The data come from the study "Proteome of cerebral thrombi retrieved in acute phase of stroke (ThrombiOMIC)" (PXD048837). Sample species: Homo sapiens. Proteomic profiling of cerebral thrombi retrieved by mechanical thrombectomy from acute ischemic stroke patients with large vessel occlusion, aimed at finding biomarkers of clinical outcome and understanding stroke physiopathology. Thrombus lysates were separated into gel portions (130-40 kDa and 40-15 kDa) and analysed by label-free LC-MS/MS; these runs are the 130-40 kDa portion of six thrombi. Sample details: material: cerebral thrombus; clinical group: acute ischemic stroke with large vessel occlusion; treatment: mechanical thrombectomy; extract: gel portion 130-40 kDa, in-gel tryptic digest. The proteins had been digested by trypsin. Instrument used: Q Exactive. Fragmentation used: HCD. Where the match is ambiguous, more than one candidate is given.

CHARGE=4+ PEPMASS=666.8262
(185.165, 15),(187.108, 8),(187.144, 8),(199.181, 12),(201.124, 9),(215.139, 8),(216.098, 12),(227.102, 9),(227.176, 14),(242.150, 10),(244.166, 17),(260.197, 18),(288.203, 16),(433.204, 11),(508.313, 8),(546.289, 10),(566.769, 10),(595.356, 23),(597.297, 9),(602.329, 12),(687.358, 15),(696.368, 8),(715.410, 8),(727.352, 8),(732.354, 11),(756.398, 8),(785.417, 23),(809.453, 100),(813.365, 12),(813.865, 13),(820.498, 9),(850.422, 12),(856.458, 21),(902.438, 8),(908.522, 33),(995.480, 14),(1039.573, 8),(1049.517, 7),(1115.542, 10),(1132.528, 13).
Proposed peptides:
- LVRPEVDVMC(+71.04)TAFHDNEETFLK 90%
PTMs: propionamide on C10
Calculated monoisotopic mass: 2663.2724 Da
Matched intensity: 44%
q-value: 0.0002
Protein match: Albumin (ALB, P02768)
Residues: 139-160
Organism: Homo sapiens
Order taken from the database: L1-E5, V6-D7, C10-F13, H14-E18, T19-F20, L21-K22
Matched peaks: 185.165 [a2], 227.102 [int. PE], 260.197 [y2], 508.313 [y4], 566.769 [y9²⁺], 595.356 [b5], 809.453 [b7], 813.365 [y13²⁺], 813.865 [y13²⁺ M+1], 908.522 [b8], 1132.528 [y9]